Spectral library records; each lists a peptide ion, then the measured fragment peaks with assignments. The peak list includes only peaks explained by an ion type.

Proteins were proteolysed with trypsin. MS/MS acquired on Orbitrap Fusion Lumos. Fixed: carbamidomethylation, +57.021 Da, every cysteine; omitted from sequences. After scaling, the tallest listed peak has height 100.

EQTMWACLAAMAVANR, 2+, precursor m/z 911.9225
159.091	10	immonium W
175.118	13	y1
240.097	19	b2-H2O
258.108	15	b2
289.161	6	y2
341.144	53	b3-H2O
359.155	22	b3
360.199	14	y3
416.197	5	internal ACLA
459.267	5	y4
472.189	12	b4-H2O
530.300	18	y5
658.257	10	b5-H2O
661.341	14	y6
729.300	6	b6-H2O
732.382	28	y7
803.421	40	y8
916.498	25	y9
1076.531	70	y10
1147.569	100	y11
1333.641	65	y12
1464.686	11	y13
1565.752	9	y14
Probability correct: 0.99

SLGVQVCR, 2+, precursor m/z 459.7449
101.071	2	immonium Q
129.102	10	internal GV-CO
157.097	2	internal GV
158.092	1	y1-NH3
173.128	76	a2
175.119	7	y1
201.123	15	b2
228.134	1	internal VQ
240.134	1	b3-H2O
258.144	14	b3
318.122	5	y2-NH3
335.151	5	y2
384.224	1	internal GVQV
417.191	2	y3-NH3
434.217	11	y3
544.265	4	y4-H2O
545.251	6	y4-NH3
562.276	37	y4
661.343	9	y5
701.334	3	y6-NH3
718.365	100	y6
Probability correct: 0.99